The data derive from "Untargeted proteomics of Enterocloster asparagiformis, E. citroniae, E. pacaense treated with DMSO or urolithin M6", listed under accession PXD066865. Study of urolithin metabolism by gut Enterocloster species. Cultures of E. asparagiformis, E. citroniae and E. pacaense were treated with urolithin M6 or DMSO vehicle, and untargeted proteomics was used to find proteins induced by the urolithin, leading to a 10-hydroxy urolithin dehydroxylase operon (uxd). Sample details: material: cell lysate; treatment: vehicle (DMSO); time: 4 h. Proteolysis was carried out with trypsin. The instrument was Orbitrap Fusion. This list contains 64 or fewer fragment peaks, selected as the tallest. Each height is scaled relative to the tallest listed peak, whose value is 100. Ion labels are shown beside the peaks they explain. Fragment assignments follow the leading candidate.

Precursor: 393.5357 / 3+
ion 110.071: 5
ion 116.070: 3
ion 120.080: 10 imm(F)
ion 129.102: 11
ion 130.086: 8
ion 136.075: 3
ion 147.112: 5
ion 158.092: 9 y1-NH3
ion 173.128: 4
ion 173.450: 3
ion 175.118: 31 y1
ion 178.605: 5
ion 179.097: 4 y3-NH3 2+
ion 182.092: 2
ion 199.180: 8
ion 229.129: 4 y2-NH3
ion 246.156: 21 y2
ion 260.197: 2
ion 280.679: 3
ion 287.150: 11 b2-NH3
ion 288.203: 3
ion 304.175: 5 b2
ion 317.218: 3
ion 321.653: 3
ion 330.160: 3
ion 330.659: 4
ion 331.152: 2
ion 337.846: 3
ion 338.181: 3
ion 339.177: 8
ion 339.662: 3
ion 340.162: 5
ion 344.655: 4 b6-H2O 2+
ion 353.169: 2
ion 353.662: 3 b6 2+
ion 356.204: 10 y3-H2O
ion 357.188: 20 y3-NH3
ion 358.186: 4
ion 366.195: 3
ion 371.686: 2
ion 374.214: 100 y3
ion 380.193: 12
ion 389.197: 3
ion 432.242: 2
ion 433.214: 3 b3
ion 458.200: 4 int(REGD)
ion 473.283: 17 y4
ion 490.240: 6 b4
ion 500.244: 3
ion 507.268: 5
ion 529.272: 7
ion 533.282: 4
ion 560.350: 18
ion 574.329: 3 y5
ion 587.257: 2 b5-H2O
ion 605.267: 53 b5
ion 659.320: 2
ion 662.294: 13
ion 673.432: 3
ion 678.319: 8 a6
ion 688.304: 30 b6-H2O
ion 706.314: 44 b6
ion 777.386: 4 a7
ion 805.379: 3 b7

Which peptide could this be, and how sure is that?
FREGDTVQAR [confident, 99%]

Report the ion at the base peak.
m/z 374.214 is labelled y3, which refers to the last 3 residues (QAR), charge 1+.

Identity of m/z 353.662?
Identity of m/z 353.662: b6 2+ - the first 6 residues (FREGDT), charge 2+.